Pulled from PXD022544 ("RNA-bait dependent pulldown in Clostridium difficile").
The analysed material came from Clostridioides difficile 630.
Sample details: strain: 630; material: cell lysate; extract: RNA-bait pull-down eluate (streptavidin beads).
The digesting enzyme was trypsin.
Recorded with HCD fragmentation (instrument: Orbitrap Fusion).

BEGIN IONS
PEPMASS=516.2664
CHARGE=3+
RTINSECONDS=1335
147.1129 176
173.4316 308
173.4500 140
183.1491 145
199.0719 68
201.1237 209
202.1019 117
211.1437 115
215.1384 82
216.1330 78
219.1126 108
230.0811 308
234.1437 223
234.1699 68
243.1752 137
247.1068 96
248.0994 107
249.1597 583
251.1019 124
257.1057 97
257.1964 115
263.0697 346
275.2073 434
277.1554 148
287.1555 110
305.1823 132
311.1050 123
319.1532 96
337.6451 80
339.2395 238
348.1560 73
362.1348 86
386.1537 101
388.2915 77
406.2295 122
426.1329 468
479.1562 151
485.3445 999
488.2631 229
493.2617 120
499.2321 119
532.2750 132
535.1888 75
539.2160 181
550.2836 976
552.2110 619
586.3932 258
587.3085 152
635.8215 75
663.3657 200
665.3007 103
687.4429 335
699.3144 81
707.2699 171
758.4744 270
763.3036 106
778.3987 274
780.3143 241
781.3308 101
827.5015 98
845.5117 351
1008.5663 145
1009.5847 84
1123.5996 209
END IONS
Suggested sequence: LYM(ox)DYSATTPIKK (prob. 0.99)
Precursor error: +1.6 ppm | Backbone bonds with an ion: 11 of 12 | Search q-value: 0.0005 | From protein: Cysteine desulfurase IscS (iscS2, Q18BE4) | Protein positions: 6-18 | Taxon: Clostridioides difficile | Order taken from the database: L1-Y2
Matched peaks: 147.1129 is y1, 243.1752 is y4++, 249.1597 is a2, 257.1964 is y2-H2O, 275.2073 is y2, 277.1554 is b2, 339.2395 is int(PIK), 388.2915 is y3, 426.1329 is int(YM(ox)D), 485.3445 is y4, 539.2160 is b4, 586.3932 is y5, 635.8215 is y11++, 687.4429 is y6, 758.4744 is y7, 827.5015 is y8-H2O, 845.5117 is y8, 1008.5663 is y9, 1123.5996 is y10